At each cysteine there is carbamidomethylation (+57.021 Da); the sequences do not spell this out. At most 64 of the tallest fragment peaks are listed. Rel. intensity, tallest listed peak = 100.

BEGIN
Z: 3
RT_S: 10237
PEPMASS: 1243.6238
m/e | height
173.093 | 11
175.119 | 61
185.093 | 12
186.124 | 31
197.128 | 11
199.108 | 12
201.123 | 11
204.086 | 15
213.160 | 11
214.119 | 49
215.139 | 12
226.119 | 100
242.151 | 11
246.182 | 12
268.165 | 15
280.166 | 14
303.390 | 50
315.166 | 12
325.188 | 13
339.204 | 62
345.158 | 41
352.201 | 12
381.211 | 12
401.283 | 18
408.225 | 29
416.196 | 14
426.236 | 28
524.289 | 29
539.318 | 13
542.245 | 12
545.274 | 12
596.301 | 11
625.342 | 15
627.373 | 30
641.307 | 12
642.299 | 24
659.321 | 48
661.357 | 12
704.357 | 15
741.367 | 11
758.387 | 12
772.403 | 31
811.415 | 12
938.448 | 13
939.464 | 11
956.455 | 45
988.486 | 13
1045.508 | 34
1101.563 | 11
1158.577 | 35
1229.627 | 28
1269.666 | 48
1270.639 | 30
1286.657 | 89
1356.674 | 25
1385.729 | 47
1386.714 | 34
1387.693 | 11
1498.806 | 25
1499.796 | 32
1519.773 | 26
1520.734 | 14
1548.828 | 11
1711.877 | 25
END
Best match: NVMASGVVPQISLIMGPCAGGAVYSPALTDFTFMVK
Confidence: 0.90
Modifications: only the fixed ones | Error: +0.3 ppm | From protein: Propionyl-CoA carboxylase beta chain, mitochondrial (PCCB, A0ABI7ZH36) | Residues: 275-310 | Protein's organism: Felis catus | Measured neutral mass: 3727.850 Da | Order not shown by the fragments: N1-V2, S5-V7, P9-V23, P26-A27, T29-D30, F33-M34, V35-K36
Fragment annotation:
- int. PQI, 339.204
- b2, 214.119
- b7, 659.321
- y11, 1269.666
- b3, 345.158
- a2, 186.124
- y6, 772.403
- y4, 524.289
- int. PQIS, 426.236
- y13, 1519.773
- y12, 1356.674
- b7-NH3, 642.299
- y5, 625.342
- b4, 416.196
- y8, 988.486
- int. VPQ, 325.188
- int. PQISL, 539.318
- int. ASGV, 315.166
- b7-H2O, 641.307
- b8, 758.387
- y2, 246.182
- b6-H2O, 542.245
- y9, 1101.563
- b8-NH3, 741.367

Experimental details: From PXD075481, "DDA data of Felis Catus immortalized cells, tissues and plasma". Species: Felis catus. The sample: material: brain tissue; health: healthy. Digestion of the proteins employed trypsin. The measurements used Q Exactive HF as the mass spectrometer and HCD for fragmentation.